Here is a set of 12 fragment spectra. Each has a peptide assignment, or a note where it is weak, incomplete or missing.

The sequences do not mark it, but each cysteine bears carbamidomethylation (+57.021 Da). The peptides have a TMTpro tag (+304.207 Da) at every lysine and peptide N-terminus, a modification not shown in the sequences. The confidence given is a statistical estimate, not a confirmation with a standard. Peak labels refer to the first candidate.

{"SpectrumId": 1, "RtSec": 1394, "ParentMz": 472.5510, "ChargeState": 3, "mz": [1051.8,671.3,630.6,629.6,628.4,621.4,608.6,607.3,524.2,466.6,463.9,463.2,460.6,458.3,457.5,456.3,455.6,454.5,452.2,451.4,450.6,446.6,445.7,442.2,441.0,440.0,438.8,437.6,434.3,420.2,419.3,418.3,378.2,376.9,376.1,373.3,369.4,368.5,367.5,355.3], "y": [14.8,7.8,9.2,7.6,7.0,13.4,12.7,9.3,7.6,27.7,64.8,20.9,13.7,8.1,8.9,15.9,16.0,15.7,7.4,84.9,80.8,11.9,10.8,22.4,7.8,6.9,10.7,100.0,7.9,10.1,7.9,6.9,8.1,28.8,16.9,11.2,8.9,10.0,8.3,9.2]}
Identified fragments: no assignments
Shortlist: no confident match

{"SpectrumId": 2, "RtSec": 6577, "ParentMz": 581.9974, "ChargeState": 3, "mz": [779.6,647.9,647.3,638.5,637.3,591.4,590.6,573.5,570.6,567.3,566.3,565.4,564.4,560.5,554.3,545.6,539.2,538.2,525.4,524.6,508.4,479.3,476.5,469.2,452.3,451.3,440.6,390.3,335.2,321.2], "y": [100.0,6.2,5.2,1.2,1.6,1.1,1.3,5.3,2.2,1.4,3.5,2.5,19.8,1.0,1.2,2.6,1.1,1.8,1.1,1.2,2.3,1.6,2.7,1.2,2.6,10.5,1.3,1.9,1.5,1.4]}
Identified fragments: no assignments
Shortlist: none found

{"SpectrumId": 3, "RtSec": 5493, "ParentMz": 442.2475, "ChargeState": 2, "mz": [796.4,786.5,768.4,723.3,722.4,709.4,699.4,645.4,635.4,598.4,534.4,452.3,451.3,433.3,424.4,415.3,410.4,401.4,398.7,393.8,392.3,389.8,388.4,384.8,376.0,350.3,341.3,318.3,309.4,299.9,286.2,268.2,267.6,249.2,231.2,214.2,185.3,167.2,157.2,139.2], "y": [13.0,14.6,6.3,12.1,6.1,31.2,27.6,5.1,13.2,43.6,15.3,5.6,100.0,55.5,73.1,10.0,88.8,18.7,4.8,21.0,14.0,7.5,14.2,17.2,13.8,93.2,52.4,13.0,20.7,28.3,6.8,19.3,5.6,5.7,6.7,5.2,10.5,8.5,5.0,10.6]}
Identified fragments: no assignments
Shortlist: no reliable match

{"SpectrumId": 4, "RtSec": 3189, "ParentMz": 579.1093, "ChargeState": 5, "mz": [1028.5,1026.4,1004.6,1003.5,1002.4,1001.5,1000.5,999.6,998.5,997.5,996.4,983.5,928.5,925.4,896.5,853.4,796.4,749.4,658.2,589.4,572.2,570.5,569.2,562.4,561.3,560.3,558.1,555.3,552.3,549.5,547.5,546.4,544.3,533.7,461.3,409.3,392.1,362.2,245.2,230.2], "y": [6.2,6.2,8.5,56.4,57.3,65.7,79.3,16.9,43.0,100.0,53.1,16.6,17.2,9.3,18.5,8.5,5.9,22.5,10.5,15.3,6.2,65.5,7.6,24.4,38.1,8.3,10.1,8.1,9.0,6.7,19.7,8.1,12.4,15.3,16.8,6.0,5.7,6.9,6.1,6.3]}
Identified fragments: no assignments
Shortlist: no reliable match

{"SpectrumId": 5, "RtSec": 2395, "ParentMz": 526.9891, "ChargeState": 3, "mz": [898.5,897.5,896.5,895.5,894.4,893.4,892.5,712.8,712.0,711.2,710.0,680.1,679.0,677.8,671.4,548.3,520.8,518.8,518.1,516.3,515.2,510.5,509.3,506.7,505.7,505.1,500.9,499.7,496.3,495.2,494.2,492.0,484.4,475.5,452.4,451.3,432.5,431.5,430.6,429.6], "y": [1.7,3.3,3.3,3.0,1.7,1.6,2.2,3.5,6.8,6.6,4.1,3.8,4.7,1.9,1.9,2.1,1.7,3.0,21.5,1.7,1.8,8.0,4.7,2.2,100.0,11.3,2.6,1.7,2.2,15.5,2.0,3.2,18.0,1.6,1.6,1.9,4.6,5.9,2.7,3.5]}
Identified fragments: no assignments
Shortlist: none found

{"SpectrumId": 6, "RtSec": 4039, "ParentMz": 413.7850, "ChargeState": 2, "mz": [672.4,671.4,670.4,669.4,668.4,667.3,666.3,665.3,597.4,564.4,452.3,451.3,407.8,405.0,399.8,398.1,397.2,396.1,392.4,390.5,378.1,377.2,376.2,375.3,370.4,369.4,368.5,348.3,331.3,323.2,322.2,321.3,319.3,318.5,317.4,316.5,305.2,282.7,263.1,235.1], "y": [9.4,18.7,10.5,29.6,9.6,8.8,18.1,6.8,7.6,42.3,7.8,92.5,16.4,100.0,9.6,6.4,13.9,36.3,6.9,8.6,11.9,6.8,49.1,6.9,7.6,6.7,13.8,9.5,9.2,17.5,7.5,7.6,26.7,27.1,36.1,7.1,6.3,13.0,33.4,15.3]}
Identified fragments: no assignments
Shortlist: no peptide assigned

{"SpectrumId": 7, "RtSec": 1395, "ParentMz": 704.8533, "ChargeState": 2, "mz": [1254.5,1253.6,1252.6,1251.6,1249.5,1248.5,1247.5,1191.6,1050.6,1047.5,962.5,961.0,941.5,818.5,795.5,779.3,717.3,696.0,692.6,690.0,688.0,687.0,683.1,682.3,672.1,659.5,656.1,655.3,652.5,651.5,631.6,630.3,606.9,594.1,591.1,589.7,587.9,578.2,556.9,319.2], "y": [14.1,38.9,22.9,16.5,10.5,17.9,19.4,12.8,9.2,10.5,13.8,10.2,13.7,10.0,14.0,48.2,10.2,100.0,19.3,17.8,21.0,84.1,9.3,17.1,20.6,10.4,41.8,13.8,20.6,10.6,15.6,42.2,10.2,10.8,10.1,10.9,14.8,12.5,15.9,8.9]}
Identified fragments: no assignments
Shortlist: not identified

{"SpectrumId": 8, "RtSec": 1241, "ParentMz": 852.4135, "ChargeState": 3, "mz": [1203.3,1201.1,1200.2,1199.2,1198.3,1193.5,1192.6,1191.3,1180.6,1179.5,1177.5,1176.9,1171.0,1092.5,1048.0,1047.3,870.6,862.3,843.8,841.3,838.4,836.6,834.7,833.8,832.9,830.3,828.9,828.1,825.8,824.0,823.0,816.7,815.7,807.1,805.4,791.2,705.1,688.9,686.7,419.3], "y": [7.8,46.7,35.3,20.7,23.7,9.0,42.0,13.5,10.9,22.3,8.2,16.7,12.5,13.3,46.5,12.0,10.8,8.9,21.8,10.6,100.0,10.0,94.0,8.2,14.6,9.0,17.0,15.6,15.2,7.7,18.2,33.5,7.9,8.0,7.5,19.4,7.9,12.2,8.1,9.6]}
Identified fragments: no assignments
Shortlist: no reliable match

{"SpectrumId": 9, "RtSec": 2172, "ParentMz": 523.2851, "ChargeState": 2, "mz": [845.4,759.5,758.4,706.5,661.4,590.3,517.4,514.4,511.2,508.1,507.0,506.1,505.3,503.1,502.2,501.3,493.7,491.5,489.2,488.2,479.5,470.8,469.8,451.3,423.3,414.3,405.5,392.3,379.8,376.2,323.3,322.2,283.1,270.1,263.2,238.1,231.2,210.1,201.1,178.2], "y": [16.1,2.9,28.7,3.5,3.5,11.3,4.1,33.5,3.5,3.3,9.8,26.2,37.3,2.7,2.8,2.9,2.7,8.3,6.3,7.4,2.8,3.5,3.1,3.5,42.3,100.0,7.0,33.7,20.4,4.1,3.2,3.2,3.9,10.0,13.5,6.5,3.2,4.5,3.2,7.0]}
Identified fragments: no assignments
Shortlist: no reliable match

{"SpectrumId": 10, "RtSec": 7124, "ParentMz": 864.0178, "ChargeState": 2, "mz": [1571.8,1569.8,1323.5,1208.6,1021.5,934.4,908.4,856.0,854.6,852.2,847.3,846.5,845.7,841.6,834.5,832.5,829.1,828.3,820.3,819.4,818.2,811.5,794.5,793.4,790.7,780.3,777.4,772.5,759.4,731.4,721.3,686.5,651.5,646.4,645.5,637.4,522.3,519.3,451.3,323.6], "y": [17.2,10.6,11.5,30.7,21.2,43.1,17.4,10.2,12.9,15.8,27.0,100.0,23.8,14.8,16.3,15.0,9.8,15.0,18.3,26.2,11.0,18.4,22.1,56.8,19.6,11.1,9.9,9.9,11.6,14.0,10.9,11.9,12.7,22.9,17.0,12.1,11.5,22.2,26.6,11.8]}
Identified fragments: 451.3: y1 +K; 522.3: y2 +A; 651.5: y3 +E; 780.3: y4 +E; 721.3: b4; 834.5: b5 +L
Shortlist:
- AMTILLEEAK, probability 0.85

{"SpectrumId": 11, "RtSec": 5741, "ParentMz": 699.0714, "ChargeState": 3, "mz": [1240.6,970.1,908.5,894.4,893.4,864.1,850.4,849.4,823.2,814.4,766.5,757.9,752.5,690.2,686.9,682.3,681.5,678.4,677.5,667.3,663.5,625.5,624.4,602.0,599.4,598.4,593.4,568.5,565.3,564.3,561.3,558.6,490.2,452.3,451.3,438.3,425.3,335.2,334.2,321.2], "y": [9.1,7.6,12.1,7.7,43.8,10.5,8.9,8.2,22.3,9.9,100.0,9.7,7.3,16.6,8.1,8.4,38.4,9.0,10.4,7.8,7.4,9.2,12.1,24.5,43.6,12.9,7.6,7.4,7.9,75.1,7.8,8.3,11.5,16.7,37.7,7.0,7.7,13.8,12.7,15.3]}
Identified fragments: 451.3: y1 +K; 564.3: y2 +I; 677.5: y3 +I; 602.0: y8^2+; 593.4: b3 +SSN; 893.4: b6 +QTA; 766.5: b12^2+; 823.2: b13^2+ +I; 894.4: b6 isotope
Shortlist:
- SSNQTAPSLNNIIK, probability 0.85

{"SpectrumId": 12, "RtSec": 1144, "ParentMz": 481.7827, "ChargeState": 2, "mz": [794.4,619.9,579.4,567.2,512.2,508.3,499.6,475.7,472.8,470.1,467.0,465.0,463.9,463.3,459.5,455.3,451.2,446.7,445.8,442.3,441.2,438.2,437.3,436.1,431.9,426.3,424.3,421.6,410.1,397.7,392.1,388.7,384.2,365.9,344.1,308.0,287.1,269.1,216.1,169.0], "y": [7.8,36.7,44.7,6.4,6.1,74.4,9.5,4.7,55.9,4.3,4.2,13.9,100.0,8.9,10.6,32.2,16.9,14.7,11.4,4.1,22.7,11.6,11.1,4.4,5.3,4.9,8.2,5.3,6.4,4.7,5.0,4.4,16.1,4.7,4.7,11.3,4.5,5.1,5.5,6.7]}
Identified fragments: no assignments
Shortlist: unassigned

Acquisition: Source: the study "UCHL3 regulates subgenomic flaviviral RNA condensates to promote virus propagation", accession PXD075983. The sample was taken from Homo sapiens. Sample details: strain: HEK293; material: streptavidin pulldown of cell lysate; extract: biotinylated proteins (BASU proximity labelling, streptavidin enrichment); mixed conditions: ZIKV sfRNA-BoxB or control RNA motif, Zika virus or mock infection. Digestion was done with trypsin. Spectra were acquired by CID fragmentation; the instrument was Q Exactive HF. Fragment tolerance: 0.5 m/z.